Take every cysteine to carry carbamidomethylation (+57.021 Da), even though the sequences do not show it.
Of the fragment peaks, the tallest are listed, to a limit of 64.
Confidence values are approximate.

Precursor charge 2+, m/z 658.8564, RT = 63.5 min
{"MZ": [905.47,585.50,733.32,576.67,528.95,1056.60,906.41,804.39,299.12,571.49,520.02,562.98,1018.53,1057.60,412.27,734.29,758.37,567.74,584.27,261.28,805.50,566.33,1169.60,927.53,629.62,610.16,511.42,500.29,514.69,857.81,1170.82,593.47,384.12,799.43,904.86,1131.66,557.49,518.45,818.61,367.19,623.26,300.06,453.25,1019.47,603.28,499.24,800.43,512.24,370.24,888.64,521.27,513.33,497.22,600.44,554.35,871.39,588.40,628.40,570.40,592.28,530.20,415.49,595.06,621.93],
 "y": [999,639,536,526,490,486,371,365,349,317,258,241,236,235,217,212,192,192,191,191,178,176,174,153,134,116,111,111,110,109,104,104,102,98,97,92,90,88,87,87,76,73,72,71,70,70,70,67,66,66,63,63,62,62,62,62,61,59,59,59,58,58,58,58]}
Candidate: GQLITASKQELE
How sure: 99%
Alternative assignments: -
Formula: C56H97N15O21
Calculated mass: 1315.6983 Da
Explained intensity: 62%
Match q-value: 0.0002
Source protein: SDO1-like protein C21C3.19 (SPBC21C3.19, Q9P7K6)
Residues: 61-72
Peak identities: 905.47 is y8, 585.50 is b11²⁺, 733.32 is y6, 528.95 is b10²⁺, 1056.60 is b10, 906.41 is y8 M+1, 804.39 is y7, 299.12 is b3, 1018.53 is y9, 1057.60 is b10 M+1, 412.27 is b4, 734.29 is y6 M+1, 584.27 is b6, 261.28 is y2, 805.50 is y7 M+1, 566.33 is b6-H2O or y10²⁺, 1169.60 is b11, 927.53 is b9, 500.29 is y4-H2O, 799.43 is b8, 1131.66 is y10, 557.49 is y10-H2O²⁺, 367.19 is y6²⁺, 453.25 is y8²⁺, 1019.47 is y9 M+1, 513.33 is b5, 628.40 is y5-H2O

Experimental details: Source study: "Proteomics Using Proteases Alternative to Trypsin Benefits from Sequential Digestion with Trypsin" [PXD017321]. organism=Schizosaccharomyces pombe OY26. The sample: strain: oy26; material: whole cell lysate; extract: in-gel digest with GluC. The digest was prepared with Glu-C. For these measurements the instrument was LTQ Orbitrap Elite and fragmentation was done by CID. Fragment tolerance: 0.5 m/z.